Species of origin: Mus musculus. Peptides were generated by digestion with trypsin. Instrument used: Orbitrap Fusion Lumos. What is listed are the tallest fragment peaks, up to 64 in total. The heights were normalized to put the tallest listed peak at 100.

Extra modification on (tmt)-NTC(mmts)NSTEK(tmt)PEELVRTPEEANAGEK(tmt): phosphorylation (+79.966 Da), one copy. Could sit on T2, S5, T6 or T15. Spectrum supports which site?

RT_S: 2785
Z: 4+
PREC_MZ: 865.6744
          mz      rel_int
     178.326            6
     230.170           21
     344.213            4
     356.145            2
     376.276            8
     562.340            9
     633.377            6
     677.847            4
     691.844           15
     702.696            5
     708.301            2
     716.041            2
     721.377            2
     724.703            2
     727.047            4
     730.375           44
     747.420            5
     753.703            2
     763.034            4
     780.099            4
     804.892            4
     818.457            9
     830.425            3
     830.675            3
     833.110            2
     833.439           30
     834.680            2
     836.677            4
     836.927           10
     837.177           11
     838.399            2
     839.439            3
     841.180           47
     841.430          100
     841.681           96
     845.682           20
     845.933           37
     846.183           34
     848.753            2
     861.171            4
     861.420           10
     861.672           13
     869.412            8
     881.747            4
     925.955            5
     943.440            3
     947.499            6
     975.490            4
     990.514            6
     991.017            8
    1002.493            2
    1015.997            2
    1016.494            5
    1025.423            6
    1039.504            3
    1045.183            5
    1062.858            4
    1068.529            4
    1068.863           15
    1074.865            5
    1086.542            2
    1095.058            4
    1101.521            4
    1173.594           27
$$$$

T15 bears the modification, and the peptide is (tmt)-NTC(mmts)NSTEK(tmt)PEELVRT(ph)PEEANAGEK(tmt). Evidence: b8^2 at 691.844, b11^2 at 869.412 and b7 at 1025.423. Fits T15. Does not fit T6. Putting the modification on T15 matches b8^2 at 691.844, b11^2 at 869.412 and b7 at 1025.423; putting it on S5 does not. On the basis of b8^2 at 691.844, b11^2 at 869.412 and b7 at 1025.423, the site that fits is T15, not T2.

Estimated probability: 99%
Assignments:
376.276	y1
562.340	y3
633.377	y4
747.420	y5
818.457	y6
947.499	y7
1173.594	y9
1039.504	y16^2
344.213	b1
708.301	b4
1025.423	b7
691.844	b8^2
804.892	b10^2
869.412	b11^2
925.955	b12^2
975.490	b13^2
702.696	b14^3
763.034	b15^3
838.399	b17^3
990.514	y16-98^2
1095.058	b15-98^2
841.180	precursor-98^4
861.171	precursor-18^4
861.420	precursor-17^4
356.145	PEE internal
230.170	intact tag
841.430	precursor-98^4 isotope
841.681	precursor-98^4 2nd isotope
861.672	precursor-17^4 isotope
991.017	y16-98^2 isotope